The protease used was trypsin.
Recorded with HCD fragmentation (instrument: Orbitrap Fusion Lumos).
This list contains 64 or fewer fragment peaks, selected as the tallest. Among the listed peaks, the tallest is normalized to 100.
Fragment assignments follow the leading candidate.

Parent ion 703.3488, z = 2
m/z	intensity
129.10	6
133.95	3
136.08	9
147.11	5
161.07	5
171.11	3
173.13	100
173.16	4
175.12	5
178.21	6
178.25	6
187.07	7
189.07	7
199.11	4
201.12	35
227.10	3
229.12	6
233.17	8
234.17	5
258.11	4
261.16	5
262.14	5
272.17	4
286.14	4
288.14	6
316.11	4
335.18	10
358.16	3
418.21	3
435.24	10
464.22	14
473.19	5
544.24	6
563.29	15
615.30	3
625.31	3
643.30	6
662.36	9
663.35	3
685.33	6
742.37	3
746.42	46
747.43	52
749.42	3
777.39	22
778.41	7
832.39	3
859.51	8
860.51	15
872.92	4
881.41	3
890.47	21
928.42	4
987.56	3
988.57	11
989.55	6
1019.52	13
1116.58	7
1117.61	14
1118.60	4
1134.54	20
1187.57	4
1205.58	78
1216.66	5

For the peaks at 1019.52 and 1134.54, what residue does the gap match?
The difference is 115.02, which corresponds to aspartate (D), residue mass 115.03.

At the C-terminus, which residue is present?
Lysine, written K.

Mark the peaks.
147.11 [y1+]; 335.18 [y3+]; 464.22 [y4+]; 563.29 [y5+]; 662.36 [y6+]; 777.39 [y7+]; 890.47 [y8+]; 1019.52 [y9+]; 1134.54 [y10+]; 1205.58 [y11+]; 201.12 [b2+]; 129.10 [y1-H2O+]; 1187.57 [y11-H2O+]; 173.13 [a2+]; 161.07 [internal-GM-CO]; 171.11 [internal-VA]; 187.07 [internal-AD]; 189.07 [internal-GM]; 229.12 [internal-LD]; 286.14 [internal-VAD]; 358.16 [internal-DEL]; 473.19 [internal-DELD]

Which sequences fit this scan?
TVADELDVVEGMK, high, 99%

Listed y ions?
y1, y3, y4, y5, y6, y7, y8, y9, y10 and y11.

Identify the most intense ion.
m/z: 173.13 | Ion: a2+ | Description: the first 2 residues (TV), charge 1+, minus CO